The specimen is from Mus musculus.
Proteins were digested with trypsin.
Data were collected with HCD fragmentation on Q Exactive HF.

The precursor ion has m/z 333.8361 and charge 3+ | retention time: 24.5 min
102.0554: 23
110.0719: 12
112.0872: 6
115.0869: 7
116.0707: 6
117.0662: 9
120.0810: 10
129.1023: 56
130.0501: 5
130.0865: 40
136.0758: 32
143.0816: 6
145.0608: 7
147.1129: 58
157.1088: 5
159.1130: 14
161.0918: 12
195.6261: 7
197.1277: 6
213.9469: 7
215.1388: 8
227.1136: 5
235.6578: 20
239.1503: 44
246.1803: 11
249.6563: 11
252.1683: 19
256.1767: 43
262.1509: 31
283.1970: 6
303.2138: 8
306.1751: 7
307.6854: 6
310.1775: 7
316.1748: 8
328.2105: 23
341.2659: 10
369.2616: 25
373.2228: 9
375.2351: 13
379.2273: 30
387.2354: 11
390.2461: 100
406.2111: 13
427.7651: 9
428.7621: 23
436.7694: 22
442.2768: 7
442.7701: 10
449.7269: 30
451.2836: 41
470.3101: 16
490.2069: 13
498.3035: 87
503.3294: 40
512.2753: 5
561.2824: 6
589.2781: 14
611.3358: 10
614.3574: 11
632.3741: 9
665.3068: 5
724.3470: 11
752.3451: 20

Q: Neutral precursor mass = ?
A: With 1.00728 as the proton mass, (m/z − 1.00728) × 3 = 998.486 Da.

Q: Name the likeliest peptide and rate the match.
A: TSMRDVYK
Estimated probability: 98%

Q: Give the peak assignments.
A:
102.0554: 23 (?)
110.0719: 12 (?)
112.0872: 6 (immonium R-NH3)
115.0869: 7 (?)
116.0707: 6 (?)
117.0662: 9 (?)
120.0810: 10 (?)
129.1023: 56 (y1-H2O)
130.0501: 5 (?)
130.0865: 40 (y1-NH3)
136.0758: 32 (immonium Y)
143.0816: 6 (?)
145.0608: 7 (?)
147.1129: 58 (y1)
157.1088: 5 (?)
159.1130: 14 (?)
161.0918: 12 (a2)
195.6261: 7 (?)
197.1277: 6 (?)
213.9469: 7 (?)
215.1388: 8 (?)
227.1136: 5 (?)
235.6578: 20 (?)
239.1503: 44 (?)
246.1803: 11 (?)
249.6563: 11 (?)
252.1683: 19 (?)
256.1767: 43 (?)
262.1509: 31 (?)
283.1970: 6 (?)
303.2138: 8 (?)
306.1751: 7 (?)
307.6854: 6 (?)
310.1775: 7 (y2)
316.1748: 8 (?)
328.2105: 23 (?)
341.2659: 10 (?)
369.2616: 25 (?)
373.2228: 9 (?)
375.2351: 13 (?)
379.2273: 30 (?)
387.2354: 11 (?)
390.2461: 100 (?)
406.2111: 13 (y6^2)
427.7651: 9 (?)
428.7621: 23 (?)
436.7694: 22 (?)
442.2768: 7 (?)
442.7701: 10 (?)
449.7269: 30 (y7^2)
451.2836: 41 (?)
470.3101: 16 (?)
490.2069: 13 (?)
498.3035: 87 (?)
503.3294: 40 (?)
512.2753: 5 (?)
561.2824: 6 (?)
589.2781: 14 (?)
611.3358: 10 (?)
614.3574: 11 (?)
632.3741: 9 (?)
665.3068: 5 (?)
724.3470: 11 (?)
752.3451: 20 (?)
Probably mixed in: VRIEISRK [z=3] - 256.1767 (b2), 303.2138 (y2), 369.2616 (b3), 390.2461 (y3), 498.3035 (b4), 503.3294 (y4), 632.3741 (y5)